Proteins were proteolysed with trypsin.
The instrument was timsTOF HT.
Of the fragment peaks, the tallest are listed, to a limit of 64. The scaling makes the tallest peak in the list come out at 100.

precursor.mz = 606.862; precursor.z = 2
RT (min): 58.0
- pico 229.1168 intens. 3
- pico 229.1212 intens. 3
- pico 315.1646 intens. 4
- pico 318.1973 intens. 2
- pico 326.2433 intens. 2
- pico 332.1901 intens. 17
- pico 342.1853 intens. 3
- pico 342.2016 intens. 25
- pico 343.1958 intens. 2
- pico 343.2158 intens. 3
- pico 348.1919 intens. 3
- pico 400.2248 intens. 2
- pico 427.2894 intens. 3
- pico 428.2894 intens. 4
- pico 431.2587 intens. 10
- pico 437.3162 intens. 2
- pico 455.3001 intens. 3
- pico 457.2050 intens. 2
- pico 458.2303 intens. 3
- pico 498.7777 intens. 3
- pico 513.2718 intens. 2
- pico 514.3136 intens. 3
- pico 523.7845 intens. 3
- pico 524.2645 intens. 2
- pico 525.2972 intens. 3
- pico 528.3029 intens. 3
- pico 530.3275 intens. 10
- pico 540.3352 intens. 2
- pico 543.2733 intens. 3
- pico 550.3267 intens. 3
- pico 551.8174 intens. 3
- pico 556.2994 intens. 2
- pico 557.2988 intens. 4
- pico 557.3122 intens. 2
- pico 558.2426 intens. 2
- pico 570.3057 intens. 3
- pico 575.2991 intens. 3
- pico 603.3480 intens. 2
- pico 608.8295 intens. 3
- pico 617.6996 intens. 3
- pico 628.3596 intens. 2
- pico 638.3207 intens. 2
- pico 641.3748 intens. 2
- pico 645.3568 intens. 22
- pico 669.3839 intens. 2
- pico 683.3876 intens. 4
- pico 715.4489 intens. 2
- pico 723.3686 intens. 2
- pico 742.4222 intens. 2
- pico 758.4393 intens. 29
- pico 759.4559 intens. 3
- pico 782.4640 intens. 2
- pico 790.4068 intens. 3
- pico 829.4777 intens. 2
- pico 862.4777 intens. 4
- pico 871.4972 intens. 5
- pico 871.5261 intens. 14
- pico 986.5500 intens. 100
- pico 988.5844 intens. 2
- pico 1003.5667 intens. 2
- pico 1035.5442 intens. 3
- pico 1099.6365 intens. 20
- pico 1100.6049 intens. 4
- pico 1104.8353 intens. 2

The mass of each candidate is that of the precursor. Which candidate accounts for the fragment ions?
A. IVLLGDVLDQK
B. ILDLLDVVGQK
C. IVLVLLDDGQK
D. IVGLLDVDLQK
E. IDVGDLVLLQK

It's B: ILDLLDVVGQK. Number of matched b and y ions: 3 for A, 12 for B, 4 for C, 2 for D and 3 for E.

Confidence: 99%
Ions assigned: y9 (986.5500) | y7 (758.4393) | b3 (342.2016) | y6 (645.3568) | y10 (1099.6365) | y3 (332.1901) | y8 (871.5261) | y5 (530.3275) | y4 (431.2587) | y3-NH3 (315.1646) | b6 (683.3876) | int(LD) (229.1168) | y10^2 (550.3267) | b7 (782.4640)